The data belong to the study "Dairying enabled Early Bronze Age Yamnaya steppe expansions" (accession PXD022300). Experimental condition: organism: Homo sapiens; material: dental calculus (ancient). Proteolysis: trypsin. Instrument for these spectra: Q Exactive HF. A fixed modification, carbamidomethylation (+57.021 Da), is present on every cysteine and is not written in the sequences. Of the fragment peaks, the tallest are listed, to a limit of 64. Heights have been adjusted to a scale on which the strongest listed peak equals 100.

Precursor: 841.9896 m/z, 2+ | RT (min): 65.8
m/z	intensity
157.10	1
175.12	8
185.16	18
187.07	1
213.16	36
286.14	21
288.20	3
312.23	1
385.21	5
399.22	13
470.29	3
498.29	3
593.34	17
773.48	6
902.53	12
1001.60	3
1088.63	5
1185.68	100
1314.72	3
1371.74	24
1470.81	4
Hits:
1. VLVGEPSVESTIAILR - 0.99
Monoisotopic mass: 1681.9614 Da
Intensity explained: 98%
Bond coverage: 10 of 15
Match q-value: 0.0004
Stretches of unproven order: V1-L2, S10-I14
Fragment annotation: 157.10 = int. VG; 175.12 = y1; 185.16 = a2; 187.07 = int. GE; 213.16 = b2; 286.14 = int. VGE; 288.20 = y2; 312.23 = b3; 399.22 = int. LVGE; 470.29 = a5; 498.29 = b5; 593.34 = y11++; 773.48 = y7; 902.53 = y8; 1001.60 = y9; 1088.63 = y10; 1185.68 = y11; 1314.72 = y12; 1371.74 = y13; 1470.81 = y14